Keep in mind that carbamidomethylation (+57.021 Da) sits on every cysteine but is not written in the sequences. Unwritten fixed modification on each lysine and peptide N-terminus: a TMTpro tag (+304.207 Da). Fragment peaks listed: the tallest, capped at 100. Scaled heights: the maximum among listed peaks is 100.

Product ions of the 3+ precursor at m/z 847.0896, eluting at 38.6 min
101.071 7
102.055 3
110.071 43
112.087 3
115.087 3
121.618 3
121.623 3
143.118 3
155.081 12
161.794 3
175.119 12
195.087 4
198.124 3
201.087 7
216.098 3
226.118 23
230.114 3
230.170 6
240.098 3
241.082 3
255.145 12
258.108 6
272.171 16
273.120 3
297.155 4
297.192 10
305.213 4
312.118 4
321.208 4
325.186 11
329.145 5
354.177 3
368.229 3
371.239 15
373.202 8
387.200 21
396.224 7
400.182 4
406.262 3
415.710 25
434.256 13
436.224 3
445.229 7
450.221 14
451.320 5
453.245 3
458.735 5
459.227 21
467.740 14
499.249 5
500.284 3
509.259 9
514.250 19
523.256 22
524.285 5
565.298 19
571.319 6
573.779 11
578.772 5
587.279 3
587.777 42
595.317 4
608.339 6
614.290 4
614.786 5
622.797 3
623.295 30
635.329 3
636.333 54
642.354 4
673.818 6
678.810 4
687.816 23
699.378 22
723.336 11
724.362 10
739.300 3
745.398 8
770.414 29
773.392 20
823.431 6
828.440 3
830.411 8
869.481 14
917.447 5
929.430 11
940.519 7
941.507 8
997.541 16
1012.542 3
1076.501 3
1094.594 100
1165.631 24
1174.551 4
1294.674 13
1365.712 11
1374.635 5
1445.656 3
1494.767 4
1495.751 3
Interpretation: EMAHGSQEAEAPGAVAGAAEVPR (99%)
Explained intensity: 82%
Bonds covered: 22 of 22
Observed mass: 2538.247 Da
Residues whose order the peaks leave open: none
Matched peaks: 101.071 (imm Q) | 102.055 (imm E) | 110.071 (imm H) | 112.087 (imm R-17) | 155.081 (int. PG) | 175.119 (y1) | 195.087 (int. HG) | 201.087 (int. EA) | 216.098 (int. SQ) | 226.118 (int. APG) | 230.114 (int. QE-28) | 240.098 (int. QE-18) | 255.145 (y2-17) | 258.108 (int. QE) | 272.171 (y2) | 273.120 (int. GSQ) | 297.155 (int. APGA) | 305.213 (tag ion) | 325.186 (int. PGAV) | 329.145 (int. QEA) | 371.239 (y3) | 387.200 (b4^2) | 396.224 (int. PGAVA) | 406.262 (a1) | 415.710 (b5^2) | 434.256 (b1) | 450.221 (b6-18^2) | 453.245 (int. PGAVAG) | 459.227 (b6^2) | 500.284 (y4) | 514.250 (b7-18^2) | 523.256 (b7^2) | 565.298 (b2) | 571.319 (y5) | 578.772 (b8-18^2) | 587.777 (b8^2) | 608.339 (a3) | 614.290 (b9-18^2) | 614.786 (b9-17^2) | 623.295 (b9^2) | 636.333 (b3) | 642.354 (y6) | 678.810 (b10-18^2) | 687.816 (b10^2) | 699.378 (y7) | 723.336 (b11^2) | 745.398 (a4) | 770.414 (y8) | 773.392 (b4) | 830.411 (b5) | 869.481 (y9) | 917.447 (b6) | 940.519 (y10) | 997.541 (y11) | 1076.501 (b20-17^2) | 1094.594 (y12) | 1165.631 (y13) | 1174.551 (b8) | 1294.674 (y14) | 1365.712 (y15) | 1374.635 (b10) | 1445.656 (b11)

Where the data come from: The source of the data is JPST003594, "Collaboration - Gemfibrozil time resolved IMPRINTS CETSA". Biological source: Homo sapiens. Conditions of this sample: strain: PC3; fraction: 18. The peptides result from digestion with trypsin. Spectra from Q Exactive, fragmentation method HCD.